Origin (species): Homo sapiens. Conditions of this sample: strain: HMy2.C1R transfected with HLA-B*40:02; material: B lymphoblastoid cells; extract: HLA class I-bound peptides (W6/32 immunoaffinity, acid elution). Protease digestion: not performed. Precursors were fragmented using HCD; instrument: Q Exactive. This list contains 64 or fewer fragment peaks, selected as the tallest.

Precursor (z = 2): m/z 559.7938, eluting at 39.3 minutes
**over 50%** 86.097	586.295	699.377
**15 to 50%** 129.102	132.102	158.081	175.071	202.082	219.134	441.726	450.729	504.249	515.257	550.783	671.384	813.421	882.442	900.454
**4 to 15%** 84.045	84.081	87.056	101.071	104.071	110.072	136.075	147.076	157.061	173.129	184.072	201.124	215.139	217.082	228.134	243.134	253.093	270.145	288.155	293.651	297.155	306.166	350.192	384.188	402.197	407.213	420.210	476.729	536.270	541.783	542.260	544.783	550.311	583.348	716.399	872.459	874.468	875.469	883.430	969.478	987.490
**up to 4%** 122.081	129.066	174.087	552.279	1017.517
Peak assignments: L/I immonium at 86.097; b6 at 699.377; b5 at 586.295; b7 at 813.421; parent-H2O++ at 550.783; y2 at 219.134; y1 at 132.102; b8 at 900.454; b8-H2O++ at 441.726; a6 at 671.384; int NS at 202.082; b4 at 515.257; int SS at 175.071; b8++ at 450.729; b8-H2O at 882.442; b9 at 987.490; b5++ at 293.651; b6++ at 350.192; N immonium at 87.056; y2-H2O at 201.124; int NS-H2O at 184.072; a8 at 872.459; int IN at 228.134; b9-H2O at 969.478; y4-H2O at 402.197; y3 at 306.166; int SS-H2O at 157.061; int SS-CO at 147.076; y4 at 420.210; y3-H2O at 288.155; E-H2O immonium at 84.045; b8-NH3 at 883.430; Q immonium at 101.071; b7++ at 407.213; int NS-CO at 174.087
Top hit: RETQAINSSL
Certainty: confident
Modified residues: none
Elemental formula: C45H79N15O18
Calculated monoisotopic mass: 1117.5728 Da
Precursor error: +0.3 ppm
Explained intensity: 77%
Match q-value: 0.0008
From protein: Kinesin-like protein KIFC1 (KIFC1, Q9BW19)
Order not fixed by the main ion series: R1-Q4